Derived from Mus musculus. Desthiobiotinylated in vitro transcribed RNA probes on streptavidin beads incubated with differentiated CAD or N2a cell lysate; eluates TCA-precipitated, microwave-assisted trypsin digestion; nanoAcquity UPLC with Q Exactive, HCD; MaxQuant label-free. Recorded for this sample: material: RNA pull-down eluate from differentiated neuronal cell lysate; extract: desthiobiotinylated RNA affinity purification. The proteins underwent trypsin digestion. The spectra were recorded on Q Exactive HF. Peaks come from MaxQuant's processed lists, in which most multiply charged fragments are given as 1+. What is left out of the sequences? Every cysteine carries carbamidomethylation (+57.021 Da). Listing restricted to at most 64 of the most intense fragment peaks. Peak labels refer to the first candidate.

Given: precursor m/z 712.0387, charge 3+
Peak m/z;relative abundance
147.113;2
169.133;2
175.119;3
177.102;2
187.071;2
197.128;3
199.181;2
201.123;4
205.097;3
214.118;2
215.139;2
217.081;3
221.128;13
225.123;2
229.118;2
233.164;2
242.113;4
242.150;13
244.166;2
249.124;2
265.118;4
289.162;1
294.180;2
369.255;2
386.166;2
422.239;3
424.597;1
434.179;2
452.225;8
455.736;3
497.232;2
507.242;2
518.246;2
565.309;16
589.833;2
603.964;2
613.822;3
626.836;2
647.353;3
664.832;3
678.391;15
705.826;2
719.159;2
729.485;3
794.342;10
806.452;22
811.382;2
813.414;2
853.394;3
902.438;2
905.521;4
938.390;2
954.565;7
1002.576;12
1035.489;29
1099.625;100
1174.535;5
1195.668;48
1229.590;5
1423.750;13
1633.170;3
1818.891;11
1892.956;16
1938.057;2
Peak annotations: y(1) at 175.12, y(9) at 1035.49, y(9) 2+ at 518.25, b(2) at 201.12, b(11) at 1099.63, y(17)-NH3 2+ at 902.44
ID: SIIPTVGKGVM(+15.99)EGNCVSLTR, 40%
Observed mass: 2133.094 Da